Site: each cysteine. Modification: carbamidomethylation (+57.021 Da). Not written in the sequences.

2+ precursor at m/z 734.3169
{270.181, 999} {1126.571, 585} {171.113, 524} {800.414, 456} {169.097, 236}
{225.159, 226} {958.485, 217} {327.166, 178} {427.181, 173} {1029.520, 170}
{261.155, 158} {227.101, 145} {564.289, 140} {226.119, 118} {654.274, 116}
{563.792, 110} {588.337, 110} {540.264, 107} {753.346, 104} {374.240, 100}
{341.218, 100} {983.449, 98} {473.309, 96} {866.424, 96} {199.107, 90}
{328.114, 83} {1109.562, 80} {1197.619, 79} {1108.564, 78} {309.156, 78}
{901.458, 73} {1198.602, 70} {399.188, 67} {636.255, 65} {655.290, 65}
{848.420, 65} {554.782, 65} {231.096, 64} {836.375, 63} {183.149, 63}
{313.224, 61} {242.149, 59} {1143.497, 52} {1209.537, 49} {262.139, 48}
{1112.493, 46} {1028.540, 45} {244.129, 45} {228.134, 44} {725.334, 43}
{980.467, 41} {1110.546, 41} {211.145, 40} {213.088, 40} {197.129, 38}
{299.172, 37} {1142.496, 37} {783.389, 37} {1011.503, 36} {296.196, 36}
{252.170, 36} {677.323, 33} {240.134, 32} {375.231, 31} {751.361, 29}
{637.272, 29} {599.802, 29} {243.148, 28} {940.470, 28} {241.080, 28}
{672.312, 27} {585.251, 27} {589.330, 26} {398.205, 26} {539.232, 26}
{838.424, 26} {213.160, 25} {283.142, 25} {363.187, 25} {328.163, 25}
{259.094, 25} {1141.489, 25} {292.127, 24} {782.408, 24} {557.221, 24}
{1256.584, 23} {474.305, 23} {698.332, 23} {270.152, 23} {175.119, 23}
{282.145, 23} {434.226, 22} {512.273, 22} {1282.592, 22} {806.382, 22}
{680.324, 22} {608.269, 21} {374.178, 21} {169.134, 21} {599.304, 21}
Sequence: EEPEFSWEATDK
Certainty: fairly confident
Mods: none; Molecular formula: C65H90N14O25; Calculated monoisotopic mass: 1466.6202 Da; Mass error: -0.6 ppm; Intensity explained: 6%; Bonds covered: 7 of 11; Species: Cupriavidus metallidurans; Observed mass: 1466.619 Da; Order not fixed by the main ion series: S6-E8, D11-K12
Ions assigned:
  983.449 y8
  231.096 a2
  836.375 y7
  1209.537 y10
  262.139 y2
  1112.493 y9
  244.129 y2-H2O
  241.080 b2-H2O
  363.187 y3
  259.094 b2
  434.226 y4

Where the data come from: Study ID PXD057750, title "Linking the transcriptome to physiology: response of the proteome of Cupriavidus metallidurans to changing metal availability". The sample under study is from Cupriavidus metallidurans CH34. Cleaved with trypsin. The measurements used Orbitrap Exploris 480 as the mass spectrometer and HCD for fragmentation.